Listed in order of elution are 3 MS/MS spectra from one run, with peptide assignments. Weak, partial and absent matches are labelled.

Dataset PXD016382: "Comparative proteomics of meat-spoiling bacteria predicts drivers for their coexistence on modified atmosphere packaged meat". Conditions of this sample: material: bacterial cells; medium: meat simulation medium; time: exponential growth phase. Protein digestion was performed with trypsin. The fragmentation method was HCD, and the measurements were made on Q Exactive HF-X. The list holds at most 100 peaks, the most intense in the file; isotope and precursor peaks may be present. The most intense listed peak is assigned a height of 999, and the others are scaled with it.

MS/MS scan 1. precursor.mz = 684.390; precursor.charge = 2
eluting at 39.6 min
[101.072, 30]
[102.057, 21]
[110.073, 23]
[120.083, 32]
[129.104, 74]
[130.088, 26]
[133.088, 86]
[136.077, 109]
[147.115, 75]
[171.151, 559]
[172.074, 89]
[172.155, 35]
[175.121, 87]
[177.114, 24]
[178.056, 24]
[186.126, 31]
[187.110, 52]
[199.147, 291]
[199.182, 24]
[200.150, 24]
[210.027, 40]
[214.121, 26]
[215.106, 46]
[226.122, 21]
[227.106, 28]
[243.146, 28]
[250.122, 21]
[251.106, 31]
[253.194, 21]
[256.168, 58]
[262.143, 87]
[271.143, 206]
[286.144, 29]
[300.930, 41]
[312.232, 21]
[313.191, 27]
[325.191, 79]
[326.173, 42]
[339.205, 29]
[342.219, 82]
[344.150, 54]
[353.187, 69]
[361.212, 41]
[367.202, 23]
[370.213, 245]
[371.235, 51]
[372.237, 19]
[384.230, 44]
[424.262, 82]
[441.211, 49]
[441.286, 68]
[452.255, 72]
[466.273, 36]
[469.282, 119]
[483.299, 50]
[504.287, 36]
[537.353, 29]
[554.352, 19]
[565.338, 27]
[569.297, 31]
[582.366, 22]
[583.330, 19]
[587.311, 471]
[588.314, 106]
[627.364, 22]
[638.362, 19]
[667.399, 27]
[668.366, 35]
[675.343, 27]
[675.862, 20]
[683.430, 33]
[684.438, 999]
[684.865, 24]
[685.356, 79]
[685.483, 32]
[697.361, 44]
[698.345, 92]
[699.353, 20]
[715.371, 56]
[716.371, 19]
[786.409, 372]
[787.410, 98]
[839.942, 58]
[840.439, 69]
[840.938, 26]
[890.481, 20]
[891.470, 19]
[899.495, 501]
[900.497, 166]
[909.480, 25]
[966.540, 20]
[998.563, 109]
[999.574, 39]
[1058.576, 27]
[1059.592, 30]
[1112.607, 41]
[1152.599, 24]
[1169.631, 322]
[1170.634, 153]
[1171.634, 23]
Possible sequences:
  VVGNVIAQPEVDK [99%]
Calculated monoisotopic mass: 1366.7456 Da
Protein match: DNA-directed RNA polymerase subunit beta' (rpoC, A0AB35G0Q7)
Fragment assignments:
  171.151 a2
  899.495 y8
  587.311 y5
  786.409 y7
  1169.631 y11
  199.147 b2
  370.213 b4
  271.143 int(VGN)
  900.497 y8+i
  1170.634 y11+i
  469.282 b5
  998.563 y9
  588.314 y5+i
  787.410 y7+i
  698.345 y6-17
  172.074 int(GN)
  262.143 y2
  342.219 a4
  147.115 y1
  129.104 y1-18
  452.255 b5-17
  353.187 b4-17
  441.286 a5
  256.168 b3
  715.371 y6
  344.150 int(EVD)
  187.110 int(VD-28)
  215.106 int(VD)
  384.230 int(GNVI)
  697.361 y6-18
  326.173 int(PEV)
  1112.607 y10
  361.212 y3
  999.574 y9+i
  172.155 a2+i
  186.126 int(NV-28)
  569.297 y5-18
  101.072 Imm-Q
  227.106 int(PE)
  565.338 b6-17
  313.191 int(IAQ)
  130.088 y1-17
  214.121 int(NV)
  1152.599 y11-17
  200.150 b2+i
  1171.634 y11+2i
  582.366 b6
  226.122 int(QP)
  102.057 Imm-E
  699.353 y6-17+i
  716.371 y6+i

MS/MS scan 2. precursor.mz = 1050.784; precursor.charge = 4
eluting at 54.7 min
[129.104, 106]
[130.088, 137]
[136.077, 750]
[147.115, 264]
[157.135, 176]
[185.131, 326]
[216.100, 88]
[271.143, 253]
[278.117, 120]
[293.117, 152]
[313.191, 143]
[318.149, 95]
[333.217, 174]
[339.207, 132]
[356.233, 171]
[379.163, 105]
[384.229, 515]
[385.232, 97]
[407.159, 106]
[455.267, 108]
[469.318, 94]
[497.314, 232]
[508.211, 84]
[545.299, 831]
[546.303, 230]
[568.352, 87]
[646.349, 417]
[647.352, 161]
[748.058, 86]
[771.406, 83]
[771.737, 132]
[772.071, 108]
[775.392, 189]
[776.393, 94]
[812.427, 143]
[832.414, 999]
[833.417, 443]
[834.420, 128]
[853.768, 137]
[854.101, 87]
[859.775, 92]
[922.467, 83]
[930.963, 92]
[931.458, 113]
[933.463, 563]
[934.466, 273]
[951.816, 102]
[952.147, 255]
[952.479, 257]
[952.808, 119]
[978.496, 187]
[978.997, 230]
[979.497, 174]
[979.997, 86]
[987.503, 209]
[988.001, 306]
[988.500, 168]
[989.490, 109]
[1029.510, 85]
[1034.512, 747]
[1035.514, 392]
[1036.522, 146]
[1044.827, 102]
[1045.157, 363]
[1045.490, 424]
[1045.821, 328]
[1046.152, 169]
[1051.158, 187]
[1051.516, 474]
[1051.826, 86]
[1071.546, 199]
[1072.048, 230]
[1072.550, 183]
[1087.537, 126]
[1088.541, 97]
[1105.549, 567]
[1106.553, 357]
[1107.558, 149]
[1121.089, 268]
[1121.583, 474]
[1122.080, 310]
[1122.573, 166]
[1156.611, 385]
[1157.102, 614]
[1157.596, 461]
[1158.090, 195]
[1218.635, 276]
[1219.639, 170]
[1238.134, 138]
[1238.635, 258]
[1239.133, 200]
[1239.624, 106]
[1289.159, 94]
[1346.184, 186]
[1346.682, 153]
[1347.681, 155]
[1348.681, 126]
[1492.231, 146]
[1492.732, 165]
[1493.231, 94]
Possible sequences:
  IAAGAIAEDPQAHDLHYSLPAVAYTNYELATTGETPDSVK [99%]
Calculated monoisotopic mass: 4199.0335 Da
Fragment assignments:
  832.414 y8
  545.299 y5
  136.077 Imm-Y
  1034.512 y10
  1105.549 y11
  933.463 y9
  384.229 b5
  1121.583 b22^2+i
  833.417 y8+i
  646.349 y6
  1035.514 y10+i
  1156.611 b23^2
  1106.553 y11+i
  185.131 b2
  1122.080 b22^2+2i
  988.001 b19^2+i
  1218.635 y12
  934.466 y9+i
  1121.089 b22^2
  147.115 y1
  1238.635 b24^2+i
  952.479 b27^3+2i
  952.147 b27^3+i
  271.143 int(AAGA)
  497.314 b6
  1072.048 b21^2+i
  546.303 y5+i
  978.997 b19-18^2+i
  987.503 b19^2
  1239.133 b24^2+2i
  1071.546 b21^2
  775.392 y7
  978.496 b19-18^2
  1072.550 b21^2+2i
  157.135 a2
  333.217 y3
  979.497 b19-18^2+2i
  356.233 a5
  1219.639 y12+i
  988.500 b19^2+2i
  1122.573 b22^2+3i
  647.352 y6+i
  1347.681 y13
  293.117 int(YE)
  1107.558 y11+2i
  1036.522 y10+2i
  313.191 b4
  812.427 b9
  1238.134 b24^2
  130.088 y1-17
  771.737 b23^3+i
  339.207 int(PAVA)
  834.420 y8+2i
  1348.681 y13+i
  1087.537 y11-18
  278.117 int(NY)
  952.808 b27^3+3i
  931.458 b18^2+i
  772.071 b23^3+2i
  407.159 int(NYE)
  129.104 y1-18
  379.163 int(YTN)
  951.816 b27^3
  385.232 b5+i
  1088.541 y11-18+i
  776.393 y7+i
  469.318 a6
  930.963 b18^2
  216.100 int(TN)
  568.352 b7
  979.997 b19-18^2+3i
  508.211 int(TNYE)
  771.406 b23^3

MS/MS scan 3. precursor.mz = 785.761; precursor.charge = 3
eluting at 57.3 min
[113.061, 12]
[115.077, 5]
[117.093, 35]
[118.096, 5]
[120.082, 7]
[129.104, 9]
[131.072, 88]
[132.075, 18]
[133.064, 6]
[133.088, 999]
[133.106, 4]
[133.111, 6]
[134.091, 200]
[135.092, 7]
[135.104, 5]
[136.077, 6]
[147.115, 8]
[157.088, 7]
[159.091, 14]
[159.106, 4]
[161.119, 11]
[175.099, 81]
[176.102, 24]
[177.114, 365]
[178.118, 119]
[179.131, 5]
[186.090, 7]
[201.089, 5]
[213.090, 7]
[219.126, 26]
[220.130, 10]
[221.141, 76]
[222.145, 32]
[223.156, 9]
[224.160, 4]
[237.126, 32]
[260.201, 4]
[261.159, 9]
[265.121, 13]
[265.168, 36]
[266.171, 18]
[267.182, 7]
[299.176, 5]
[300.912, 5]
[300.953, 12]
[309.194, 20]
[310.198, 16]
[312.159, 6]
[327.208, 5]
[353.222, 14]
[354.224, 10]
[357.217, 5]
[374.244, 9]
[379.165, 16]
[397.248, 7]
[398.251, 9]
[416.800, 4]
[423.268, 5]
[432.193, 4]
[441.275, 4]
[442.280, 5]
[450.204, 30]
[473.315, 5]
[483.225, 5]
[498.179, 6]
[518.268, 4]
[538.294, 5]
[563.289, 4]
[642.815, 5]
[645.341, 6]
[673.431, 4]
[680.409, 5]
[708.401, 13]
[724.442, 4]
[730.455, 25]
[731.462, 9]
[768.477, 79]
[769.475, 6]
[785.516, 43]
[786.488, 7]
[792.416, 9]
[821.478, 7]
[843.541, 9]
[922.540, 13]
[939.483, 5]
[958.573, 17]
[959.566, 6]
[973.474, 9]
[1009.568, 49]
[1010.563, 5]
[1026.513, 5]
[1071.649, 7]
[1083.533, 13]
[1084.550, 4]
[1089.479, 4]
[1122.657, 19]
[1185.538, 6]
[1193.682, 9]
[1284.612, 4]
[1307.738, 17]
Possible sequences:
  AENSVQDKTPDVLDIGSLVINK [60%]
  another sequence or form [40%]
Fragment assignments:
  730.455 y7
  958.573 y9
  843.541 y8
  973.474 b9
  261.159 y2
  731.462 y7+i
  374.244 y3
  147.115 y1
  1071.649 y10
  1185.538 b11
  201.089 b2
  357.217 y3-17
  473.315 y4
  642.815 b12^2
  483.225 b5-18
  673.431 y6
  1284.612 b12